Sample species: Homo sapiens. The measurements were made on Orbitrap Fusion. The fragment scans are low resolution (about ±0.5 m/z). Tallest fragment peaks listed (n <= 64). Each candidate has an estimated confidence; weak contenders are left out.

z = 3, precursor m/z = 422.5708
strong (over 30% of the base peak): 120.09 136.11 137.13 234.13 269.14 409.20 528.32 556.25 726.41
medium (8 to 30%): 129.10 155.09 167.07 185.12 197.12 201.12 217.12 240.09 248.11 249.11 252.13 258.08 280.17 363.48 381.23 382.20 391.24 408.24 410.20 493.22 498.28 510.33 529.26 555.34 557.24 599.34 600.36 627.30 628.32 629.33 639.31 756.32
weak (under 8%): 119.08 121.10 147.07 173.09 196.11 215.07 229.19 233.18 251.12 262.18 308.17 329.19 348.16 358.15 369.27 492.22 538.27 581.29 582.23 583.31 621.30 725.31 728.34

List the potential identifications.
R(+10.01)IEFAEQINK(+8.01) (confident, 99%)

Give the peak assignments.
155.09 -> y_1, 269.14 -> y_2, 382.20 -> y_3, 510.33 -> y_4, 639.31 -> y_5, 280.17 -> b_2, 409.20 -> b_3, 627.30 -> b_5, 756.32 -> b_6, 137.13 -> y_1-H2O, 251.12 -> y_2-H2O, 492.22 -> y_4-H2O, 493.22 -> y_4-NH3, 621.30 -> y_5-H2O, 262.18 -> b_2-H2O, 391.24 -> b_3-H2O, 538.27 -> b_4-H2O, 381.23 -> a_3, 528.32 -> a_4, 252.13 -> a_2 or y_2-NH3, 556.25 -> b_4 or b_9(2+), 120.09 -> imm(F), 410.20 -> b_3 13C, 628.32 -> b_5 13C

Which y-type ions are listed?
y1, y2, y3, y4 and y5.

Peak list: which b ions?
b2, b3, b5 and b6.